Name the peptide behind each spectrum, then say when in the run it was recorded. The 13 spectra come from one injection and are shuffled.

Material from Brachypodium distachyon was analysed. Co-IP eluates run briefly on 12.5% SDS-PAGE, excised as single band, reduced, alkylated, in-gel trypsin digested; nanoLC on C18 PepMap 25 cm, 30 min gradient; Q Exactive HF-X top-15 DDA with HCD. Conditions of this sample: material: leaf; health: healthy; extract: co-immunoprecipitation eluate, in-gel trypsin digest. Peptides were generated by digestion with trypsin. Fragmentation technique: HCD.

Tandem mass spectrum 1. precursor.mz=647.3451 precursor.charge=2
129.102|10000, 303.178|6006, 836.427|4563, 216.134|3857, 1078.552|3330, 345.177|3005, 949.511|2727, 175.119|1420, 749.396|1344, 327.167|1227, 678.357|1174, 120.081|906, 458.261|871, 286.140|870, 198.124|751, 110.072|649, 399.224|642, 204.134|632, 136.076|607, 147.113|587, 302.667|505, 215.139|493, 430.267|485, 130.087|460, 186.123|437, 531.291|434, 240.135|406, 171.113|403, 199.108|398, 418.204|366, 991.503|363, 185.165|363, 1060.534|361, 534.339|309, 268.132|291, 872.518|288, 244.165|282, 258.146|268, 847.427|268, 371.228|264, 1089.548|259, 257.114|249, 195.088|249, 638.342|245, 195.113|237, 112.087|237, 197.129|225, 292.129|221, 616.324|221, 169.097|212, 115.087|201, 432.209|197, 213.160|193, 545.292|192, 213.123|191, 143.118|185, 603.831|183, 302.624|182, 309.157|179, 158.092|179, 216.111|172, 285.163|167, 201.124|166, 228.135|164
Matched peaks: immonium R-17 112.087; immonium F 120.081; y1-17 158.092; y1 175.119; b2-18 198.124; b2-17 199.108; internal IS 201.124; b2 216.134; internal KE-18 240.135; internal KE 258.146; y2 303.178; b3-18 327.167; b3 345.177; internal KEI 371.228; y3 418.204; a4 430.267; b4 458.261; y4 531.291; b5 545.292; y10^2+ 603.831; p-18^2+ 638.342; y5 678.357; y6 749.396; y7 836.427; y8 949.511; b9 991.503; y9-18 1060.534; y9 1078.552
Top hit: SKEISAFLDQR [confident]
tR = 15.4 min

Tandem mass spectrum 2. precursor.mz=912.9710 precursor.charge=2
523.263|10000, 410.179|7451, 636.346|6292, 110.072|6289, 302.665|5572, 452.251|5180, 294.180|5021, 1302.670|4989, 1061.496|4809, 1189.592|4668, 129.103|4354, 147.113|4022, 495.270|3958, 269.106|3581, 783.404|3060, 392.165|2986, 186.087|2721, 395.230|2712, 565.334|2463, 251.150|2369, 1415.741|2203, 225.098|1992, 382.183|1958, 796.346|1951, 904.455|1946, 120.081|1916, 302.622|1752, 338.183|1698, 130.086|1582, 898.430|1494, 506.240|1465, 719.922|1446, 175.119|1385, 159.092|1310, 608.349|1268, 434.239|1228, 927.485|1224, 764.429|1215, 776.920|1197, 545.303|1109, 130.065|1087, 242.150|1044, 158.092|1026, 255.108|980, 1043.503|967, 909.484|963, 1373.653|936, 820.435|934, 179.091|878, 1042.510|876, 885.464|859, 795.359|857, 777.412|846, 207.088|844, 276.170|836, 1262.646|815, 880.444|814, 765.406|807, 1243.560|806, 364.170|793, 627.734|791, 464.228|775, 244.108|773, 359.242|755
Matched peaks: immonium H 110.072; immonium F 120.081; y1-18 129.103; y1-17 130.086; y1 147.113; a2 158.092; b2 186.087; internal SH-18 207.088; internal SH 225.098; internal HL 251.150; b3-18 255.108; y2-18 276.170; y2 294.180; internal SHL 338.183; a4 382.183; b4-18 392.165; y3 395.230; b4 410.179; y4-18 434.239; y4 452.251; a5 495.270; b5-17 506.240; b5 523.263; y5 565.334; a6 608.349; b6 636.346; b7 764.429; y7-18 765.406; y13^2+ 776.920; y7 783.404; y14^2+ 820.435; y8 898.430; p-17^2+ 904.455; b8-18 909.484; y9-18 1043.503; y9 1061.496; y10 1189.592; b11-17 1243.560; y11 1302.670; y12 1415.741
Top hit: NASHLLKYDSMLGTFK [confident]
tR = 20.9 min

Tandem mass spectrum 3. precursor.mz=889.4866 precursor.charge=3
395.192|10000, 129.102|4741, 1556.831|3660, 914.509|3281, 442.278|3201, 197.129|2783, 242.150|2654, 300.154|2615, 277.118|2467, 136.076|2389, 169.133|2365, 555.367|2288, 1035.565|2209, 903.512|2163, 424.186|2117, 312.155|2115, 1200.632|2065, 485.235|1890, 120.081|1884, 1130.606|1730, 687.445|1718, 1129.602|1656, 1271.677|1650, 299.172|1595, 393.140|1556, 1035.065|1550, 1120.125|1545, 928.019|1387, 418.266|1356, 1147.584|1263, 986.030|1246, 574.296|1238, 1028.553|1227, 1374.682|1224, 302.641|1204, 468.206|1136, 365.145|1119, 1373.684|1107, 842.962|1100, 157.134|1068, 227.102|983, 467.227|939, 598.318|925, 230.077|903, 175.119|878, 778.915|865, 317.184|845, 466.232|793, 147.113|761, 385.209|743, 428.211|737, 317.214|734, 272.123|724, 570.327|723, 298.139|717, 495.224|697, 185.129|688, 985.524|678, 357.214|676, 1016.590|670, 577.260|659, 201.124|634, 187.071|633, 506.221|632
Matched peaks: y1-18 129.102; y1 147.113; b2 187.071; y4-17^2+ 201.124; internal VDG 272.123; internal LQG 299.172; b3 300.154; y3 317.214; internal GIVD 385.209; y4 418.266; b4 428.211; b5-18 467.227; b5-17 468.206; b5 485.235; a6 570.327; b6 598.318; y7 687.445; y16^2+ 778.915; y17^2+ 842.962; y9 903.512; y19^2+ 928.019; y20^2+ 985.524; y20^2+ isotope 986.030; y10 1016.590; y21^2+ 1035.065; y21^2+ isotope 1035.565; y23^2+ 1120.125; y16 1556.831
Top hit: ADLQGIVDGLKPGGNTNITDGLVTGLK [confident]
tR = 28.0 min

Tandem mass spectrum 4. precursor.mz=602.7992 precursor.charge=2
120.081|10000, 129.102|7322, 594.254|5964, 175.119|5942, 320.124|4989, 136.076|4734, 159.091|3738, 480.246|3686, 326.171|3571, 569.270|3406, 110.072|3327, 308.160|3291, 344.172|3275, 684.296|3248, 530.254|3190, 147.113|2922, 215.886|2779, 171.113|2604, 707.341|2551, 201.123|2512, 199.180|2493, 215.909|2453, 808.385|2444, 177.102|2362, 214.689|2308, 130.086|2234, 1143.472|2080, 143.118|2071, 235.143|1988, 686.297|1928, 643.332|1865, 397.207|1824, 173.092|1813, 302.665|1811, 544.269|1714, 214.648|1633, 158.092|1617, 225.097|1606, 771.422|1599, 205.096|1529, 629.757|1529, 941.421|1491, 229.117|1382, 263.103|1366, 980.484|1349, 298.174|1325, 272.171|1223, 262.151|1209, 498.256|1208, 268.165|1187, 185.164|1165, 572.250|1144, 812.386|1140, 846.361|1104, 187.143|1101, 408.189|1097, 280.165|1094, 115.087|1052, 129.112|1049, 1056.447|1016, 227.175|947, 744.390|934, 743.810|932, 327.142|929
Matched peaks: y1-18 129.102; y1-17 130.086; y1 147.113; a3 298.174; b3-18 308.160; b3 326.171; b4 397.207; y3 408.189; b5-18 480.246; b5 498.256; y5-64 530.254; y5 594.254; y6 707.341; y7-64 744.390; y7 808.385
Top hit: [Gln->pyro-Glu]-QTIATIGENM[Oxidation]K [confident]
tR = 17.1 min

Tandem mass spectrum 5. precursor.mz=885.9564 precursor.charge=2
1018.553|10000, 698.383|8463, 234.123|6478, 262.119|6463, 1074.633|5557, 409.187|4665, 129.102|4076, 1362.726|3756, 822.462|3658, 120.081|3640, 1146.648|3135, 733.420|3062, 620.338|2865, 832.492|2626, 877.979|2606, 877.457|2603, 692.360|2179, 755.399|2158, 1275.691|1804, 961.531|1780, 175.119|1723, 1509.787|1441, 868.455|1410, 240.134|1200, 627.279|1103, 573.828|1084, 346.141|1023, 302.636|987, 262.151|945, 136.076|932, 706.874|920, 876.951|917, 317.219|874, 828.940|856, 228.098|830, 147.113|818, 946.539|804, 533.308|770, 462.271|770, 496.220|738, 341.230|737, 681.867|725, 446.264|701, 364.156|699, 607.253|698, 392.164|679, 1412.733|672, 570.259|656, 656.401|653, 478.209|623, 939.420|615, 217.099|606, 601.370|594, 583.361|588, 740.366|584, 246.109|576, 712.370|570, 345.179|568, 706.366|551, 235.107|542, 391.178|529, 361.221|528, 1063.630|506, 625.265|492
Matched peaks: immonium F 120.081; y1 175.119; internal FS-18 217.099; a2 234.123; internal FS 235.107; b2 262.119; y2 262.151; internal SEK 345.179; y3 361.221; b3-18 391.178; b3-17 392.164; b3 409.187; y4 462.271; b4-18 478.209; b4 496.220; y5 533.308; y11^2+ 573.828; b5-18 607.253; y6 620.338; b5 625.265; y13^2+ 681.867; y7 733.420; y14^2+ 755.399; y15^2+ 828.940; y8 832.492; p-18^2+ 876.951; b8 939.420; y9 961.531; y10 1018.553; y11 1146.648; y12 1275.691; y13 1362.726
Top hit: NFFSEKGEVLSATVSR [confident]
tR = 20.2 min

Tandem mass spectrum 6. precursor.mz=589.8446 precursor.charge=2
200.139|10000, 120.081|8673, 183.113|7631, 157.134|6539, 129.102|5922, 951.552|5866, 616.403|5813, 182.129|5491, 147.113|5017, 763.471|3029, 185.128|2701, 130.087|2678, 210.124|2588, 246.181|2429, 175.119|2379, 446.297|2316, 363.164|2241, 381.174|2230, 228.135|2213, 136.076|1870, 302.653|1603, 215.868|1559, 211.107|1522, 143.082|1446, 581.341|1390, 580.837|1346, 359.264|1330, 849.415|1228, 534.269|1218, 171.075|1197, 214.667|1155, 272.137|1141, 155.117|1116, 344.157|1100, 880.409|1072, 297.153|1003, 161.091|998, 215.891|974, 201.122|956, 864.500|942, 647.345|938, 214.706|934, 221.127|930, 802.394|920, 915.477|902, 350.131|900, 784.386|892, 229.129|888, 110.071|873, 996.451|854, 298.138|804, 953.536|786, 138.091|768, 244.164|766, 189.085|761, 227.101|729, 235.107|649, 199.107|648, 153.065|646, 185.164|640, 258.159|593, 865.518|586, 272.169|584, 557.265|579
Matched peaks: immonium F 120.081; y1-18 129.102; y1-17 130.087; y1 147.113; internal ST-28 161.091; internal ST-18 171.075; internal LS-18 183.113; internal ST 189.085; a2 200.139; internal LS 201.122; b2-18 210.124; b2-17 211.107; b2 228.135; y2 246.181; b3-18 297.153; b3-17 298.138; y3 359.264; y4 446.297; p-18^2+ 580.837; p-18^2+ isotope 581.341; y6 616.403; y7 763.471; y9 951.552
Top hit: QVSTFGLSLVK [confident]
tR = 23.5 min

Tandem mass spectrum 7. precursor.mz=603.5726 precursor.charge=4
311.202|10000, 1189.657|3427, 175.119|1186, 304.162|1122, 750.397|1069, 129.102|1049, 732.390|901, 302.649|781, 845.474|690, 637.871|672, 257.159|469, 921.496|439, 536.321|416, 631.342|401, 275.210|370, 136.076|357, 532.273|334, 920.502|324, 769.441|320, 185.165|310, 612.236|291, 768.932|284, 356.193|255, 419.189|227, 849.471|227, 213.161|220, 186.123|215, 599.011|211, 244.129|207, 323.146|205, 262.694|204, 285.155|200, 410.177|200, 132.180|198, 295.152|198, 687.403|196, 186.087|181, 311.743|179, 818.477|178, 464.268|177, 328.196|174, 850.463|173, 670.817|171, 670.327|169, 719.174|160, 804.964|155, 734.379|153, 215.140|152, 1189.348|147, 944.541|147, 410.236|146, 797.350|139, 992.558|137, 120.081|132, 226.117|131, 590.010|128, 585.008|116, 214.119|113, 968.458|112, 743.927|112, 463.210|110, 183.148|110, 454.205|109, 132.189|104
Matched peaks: y1 175.119; b3 186.087; a4 295.152; y2 304.162; b4 323.146; b5 410.177; y3 419.189; b10-18^2+ 454.205; b10^2+ 463.210; y4 532.273; b7 612.236; y5 631.342; y6 732.390; y13^2+ 743.927; b9 797.350; y7 845.474; y8 944.541
Top hit: AGGHSSDGKQSVLDKVITVLDER [confident]
Apparently also in the isolation window: GAGVAVPMFSIR (2+), giving b4 285.155; b5 356.193; y6 750.397; y7 849.471; y8 920.502
tR = 25.2 min

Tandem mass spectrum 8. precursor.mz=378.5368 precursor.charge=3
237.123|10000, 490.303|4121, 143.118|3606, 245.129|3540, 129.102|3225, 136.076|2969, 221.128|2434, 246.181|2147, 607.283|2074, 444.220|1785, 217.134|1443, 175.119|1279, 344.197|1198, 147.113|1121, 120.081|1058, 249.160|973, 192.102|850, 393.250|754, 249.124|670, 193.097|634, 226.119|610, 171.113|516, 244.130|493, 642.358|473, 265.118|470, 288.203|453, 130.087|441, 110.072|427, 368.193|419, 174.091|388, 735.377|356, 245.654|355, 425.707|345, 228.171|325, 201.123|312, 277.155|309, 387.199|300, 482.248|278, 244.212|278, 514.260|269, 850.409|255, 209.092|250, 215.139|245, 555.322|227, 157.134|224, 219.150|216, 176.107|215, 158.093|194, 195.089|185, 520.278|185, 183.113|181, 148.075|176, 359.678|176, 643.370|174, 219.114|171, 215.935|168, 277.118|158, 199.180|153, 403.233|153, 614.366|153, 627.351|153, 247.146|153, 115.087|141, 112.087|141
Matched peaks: immonium R-17 112.087; immonium Y 136.076; a2 143.118; y1-17 158.093; b2 171.113; y1 175.119; y6-17^2+ 359.678; y6^2+ 368.193; y3 387.199; y7^2+ 425.707; y4 444.220; y8^2+ 482.248; internal LDKY 520.278; y5 607.283; y6 735.377; y7 850.409
Top hit: GLLDKYGPDR [confident]
tR = 12.0 min

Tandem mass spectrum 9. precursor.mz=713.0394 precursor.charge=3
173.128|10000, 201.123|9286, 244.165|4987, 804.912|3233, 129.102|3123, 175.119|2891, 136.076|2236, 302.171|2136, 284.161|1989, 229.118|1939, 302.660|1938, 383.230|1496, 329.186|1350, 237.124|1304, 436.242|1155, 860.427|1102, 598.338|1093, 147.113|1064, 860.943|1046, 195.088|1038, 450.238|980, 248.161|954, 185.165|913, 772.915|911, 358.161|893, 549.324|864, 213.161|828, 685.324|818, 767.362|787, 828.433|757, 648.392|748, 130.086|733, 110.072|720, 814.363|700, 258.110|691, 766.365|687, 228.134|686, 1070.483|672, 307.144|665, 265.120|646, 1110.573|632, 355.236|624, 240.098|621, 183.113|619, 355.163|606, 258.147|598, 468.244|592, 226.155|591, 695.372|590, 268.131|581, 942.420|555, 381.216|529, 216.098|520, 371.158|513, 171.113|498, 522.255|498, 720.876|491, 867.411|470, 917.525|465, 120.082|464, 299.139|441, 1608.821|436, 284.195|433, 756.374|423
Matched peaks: y1-18 129.102; y1-17 130.086; y1 147.113; a2 173.128; b2-18 183.113; internal VL-28 185.165; b2 201.123; internal VL 213.161; internal VQ 228.134; y2 248.161; internal KE 258.147; b3-18 284.161; b3 302.171; internal PASD 371.158; b4-18 383.230; y4 436.242; y5 549.324; y6 648.392; y15-64^2+ 772.915; y15^2+ 804.912; y16-17^2+ 860.427; y9-64 917.525; y10 1110.573; y15 1608.821
Top hit: TVTVQPASDKEM[Oxidation]SVVLSTTK [confident]
tR = 13.3 min

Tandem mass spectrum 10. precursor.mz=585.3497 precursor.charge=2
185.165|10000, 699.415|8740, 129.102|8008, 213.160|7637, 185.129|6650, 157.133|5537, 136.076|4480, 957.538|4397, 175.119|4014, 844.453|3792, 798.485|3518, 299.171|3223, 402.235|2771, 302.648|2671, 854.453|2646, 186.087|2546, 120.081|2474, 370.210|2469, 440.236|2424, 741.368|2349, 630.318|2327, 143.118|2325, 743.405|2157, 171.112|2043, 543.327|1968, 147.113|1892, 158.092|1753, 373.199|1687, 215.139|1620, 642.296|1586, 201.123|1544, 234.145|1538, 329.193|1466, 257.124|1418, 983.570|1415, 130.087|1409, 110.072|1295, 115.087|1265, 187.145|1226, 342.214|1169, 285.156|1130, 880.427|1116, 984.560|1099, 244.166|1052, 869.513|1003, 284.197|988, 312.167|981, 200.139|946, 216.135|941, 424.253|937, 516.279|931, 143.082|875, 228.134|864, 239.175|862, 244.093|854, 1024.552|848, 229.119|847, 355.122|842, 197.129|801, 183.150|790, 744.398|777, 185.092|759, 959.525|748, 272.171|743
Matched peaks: y1-18 129.102; y1-17 130.087; y1 147.113; a2 185.165; b2 213.160; y2-18 216.135; y2 234.145; y4 402.235; y5 516.279; y6 630.318; y7 743.405; y8 844.453; y9 957.538
Top hit: IVLTINNPASK [confident]
tR = 17.1 min

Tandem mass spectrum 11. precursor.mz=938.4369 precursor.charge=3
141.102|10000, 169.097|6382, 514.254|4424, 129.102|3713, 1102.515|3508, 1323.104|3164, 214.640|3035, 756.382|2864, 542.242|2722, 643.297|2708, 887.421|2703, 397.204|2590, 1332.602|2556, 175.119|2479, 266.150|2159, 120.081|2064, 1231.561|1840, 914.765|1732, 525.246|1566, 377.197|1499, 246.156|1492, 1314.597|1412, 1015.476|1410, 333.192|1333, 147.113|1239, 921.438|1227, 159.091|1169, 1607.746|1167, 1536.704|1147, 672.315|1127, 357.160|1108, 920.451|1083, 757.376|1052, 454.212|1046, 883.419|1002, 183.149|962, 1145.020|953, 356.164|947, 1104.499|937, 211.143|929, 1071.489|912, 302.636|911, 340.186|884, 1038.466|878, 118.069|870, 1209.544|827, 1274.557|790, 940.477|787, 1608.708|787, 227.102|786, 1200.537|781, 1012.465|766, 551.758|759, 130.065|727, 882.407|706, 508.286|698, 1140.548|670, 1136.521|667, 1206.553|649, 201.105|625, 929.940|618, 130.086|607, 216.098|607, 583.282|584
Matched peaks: immonium F 120.081; a2 141.102; b2 169.097; y1 175.119; internal SQ 216.098; y2 246.156; b3 266.150; internal GKF 333.192; internal PMQ 357.160; y3 377.197; internal PPMQ 454.212; y4 514.254; b5 525.246; y9^2+ 551.758; y5 643.297; b6 672.315; y6 756.382; y23^3+ 882.407; y7 887.421; y8 1015.476; y19^2+ 1071.489; y9 1102.515; y20-17^2+ 1136.521; y20^2+ 1145.020; y21-17^2+ 1200.537; b11 1206.553; y10 1231.561; y22^2+ 1274.557; y11-18 1314.597; y23^2+ 1323.104; y11 1332.602; y13 1536.704; y14 1607.746
Top hit: APPMQFSGKFDAGFTESQMLEHMAR [confident]
tR = 25.5 min

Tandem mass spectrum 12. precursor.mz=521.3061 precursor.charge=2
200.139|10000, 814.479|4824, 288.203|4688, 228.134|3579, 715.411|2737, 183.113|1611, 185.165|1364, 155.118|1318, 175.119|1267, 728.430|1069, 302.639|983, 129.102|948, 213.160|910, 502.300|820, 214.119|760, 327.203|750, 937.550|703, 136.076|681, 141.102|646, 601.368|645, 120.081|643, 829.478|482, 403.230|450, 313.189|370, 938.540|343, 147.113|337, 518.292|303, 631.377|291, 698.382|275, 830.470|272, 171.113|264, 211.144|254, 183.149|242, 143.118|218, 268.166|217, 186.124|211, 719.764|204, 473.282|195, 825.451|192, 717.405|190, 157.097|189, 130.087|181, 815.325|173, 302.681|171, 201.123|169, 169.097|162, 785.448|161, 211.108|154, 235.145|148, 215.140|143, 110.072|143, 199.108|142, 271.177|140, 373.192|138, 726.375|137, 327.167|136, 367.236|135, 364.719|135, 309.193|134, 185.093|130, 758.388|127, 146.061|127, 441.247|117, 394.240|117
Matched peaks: y1 175.119; internal IV-28 185.165; internal VN-28 186.124; a2 200.139; b2-17 211.108; internal IV 213.160; internal VN 214.119; b2 228.134; y2-17 271.177; y2 288.203; b3-18 309.193; internal VNV 313.189; b3 327.203; y3 403.230; b4 441.247; y4 502.300; y5 601.368; y6-17 698.382; y6 715.411; y7 814.479
Top hit: NIVNVVDLR [confident]
tR = 20.8 min

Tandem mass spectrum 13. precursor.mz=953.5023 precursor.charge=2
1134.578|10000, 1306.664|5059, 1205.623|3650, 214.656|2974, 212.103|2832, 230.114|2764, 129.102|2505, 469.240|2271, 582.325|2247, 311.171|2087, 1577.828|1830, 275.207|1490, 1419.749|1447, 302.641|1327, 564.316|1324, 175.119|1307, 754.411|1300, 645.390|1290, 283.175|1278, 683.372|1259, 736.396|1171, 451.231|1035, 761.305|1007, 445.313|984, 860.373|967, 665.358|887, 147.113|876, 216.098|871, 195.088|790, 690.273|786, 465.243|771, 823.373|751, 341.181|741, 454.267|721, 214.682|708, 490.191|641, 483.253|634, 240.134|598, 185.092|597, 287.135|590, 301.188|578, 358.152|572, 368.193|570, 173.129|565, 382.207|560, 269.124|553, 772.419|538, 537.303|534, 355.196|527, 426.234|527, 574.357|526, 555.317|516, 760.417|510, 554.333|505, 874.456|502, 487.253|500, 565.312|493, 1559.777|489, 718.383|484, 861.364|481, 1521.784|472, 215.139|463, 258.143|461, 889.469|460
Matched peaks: y1-18 129.102; y1 147.113; b3-18 212.103; internal TL 215.139; b3 230.114; internal TVG-18 240.134; internal TVG 258.143; y2 275.207; b4-18 311.171; b5-18 368.193; y4 445.313; b6-18 469.240; b6 487.253; internal PYND 490.191; y5 574.357; b7-18 582.325; y6 645.390; b8-18 683.372; internal PYNDAE 690.273; b9-18 754.411; y7 760.417; b9 772.419; y8 874.456; y17^2+ 889.469; y10 1134.578; y11 1205.623; y12 1306.664; y13 1419.749; y15 1577.828
Top hit: GATVGTLTAPYNDAEAVKK [confident]
tR = 15.2 min